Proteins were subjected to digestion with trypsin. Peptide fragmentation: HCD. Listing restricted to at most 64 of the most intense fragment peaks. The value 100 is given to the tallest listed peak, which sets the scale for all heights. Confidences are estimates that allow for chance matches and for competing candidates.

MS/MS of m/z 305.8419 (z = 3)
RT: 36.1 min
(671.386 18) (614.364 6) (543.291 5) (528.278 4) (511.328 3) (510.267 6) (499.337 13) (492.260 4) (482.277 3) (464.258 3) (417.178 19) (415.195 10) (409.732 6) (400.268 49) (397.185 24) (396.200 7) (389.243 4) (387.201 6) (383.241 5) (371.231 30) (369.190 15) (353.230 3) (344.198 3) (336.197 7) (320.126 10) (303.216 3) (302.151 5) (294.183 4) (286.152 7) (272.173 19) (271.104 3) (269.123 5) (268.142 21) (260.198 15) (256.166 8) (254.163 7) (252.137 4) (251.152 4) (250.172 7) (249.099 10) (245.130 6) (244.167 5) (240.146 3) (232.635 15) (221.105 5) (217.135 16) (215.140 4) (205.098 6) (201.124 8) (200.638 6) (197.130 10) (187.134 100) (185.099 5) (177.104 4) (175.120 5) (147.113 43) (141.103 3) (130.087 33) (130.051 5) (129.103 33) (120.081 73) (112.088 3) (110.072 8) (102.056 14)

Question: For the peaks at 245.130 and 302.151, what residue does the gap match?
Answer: The peaks are 57.021 apart, matching glycine (G) with residue mass 57.021.

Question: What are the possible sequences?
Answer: PFGDVPRK - very strong

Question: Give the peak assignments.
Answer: 147.113 [y1 +K], 303.216 [y2 +R], 400.268 [y3 +P], 200.638 [y3 2+], 499.337 [y4 +V], 250.172 [y4 2+], 614.364 [y5 +D], 671.386 [y6 +G], 336.197 [y6 2+], 409.732 [y7 2+ +F], 245.130 [b2 +PF], 302.151 [b3 +G], 417.178 [b4 +D], 129.103 [y1-H2O], 130.087 [y1-NH3], 383.241 [y3-NH3], 217.135 [a2], 320.126 [FGD internal], 353.230 [VPR internal], 112.088 [Imm-R-NH3], 120.081 [Imm-F]

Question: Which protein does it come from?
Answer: Glypican-4 (GPC4, O75487), residues 199 to 206 (not unique: other genes encoding it, 1).

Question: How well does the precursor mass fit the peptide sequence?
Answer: Calc. m/z 305.8397, error +7.1 ppm.

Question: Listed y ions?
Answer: y1, y2, y3, y4, y5, y6 and y7.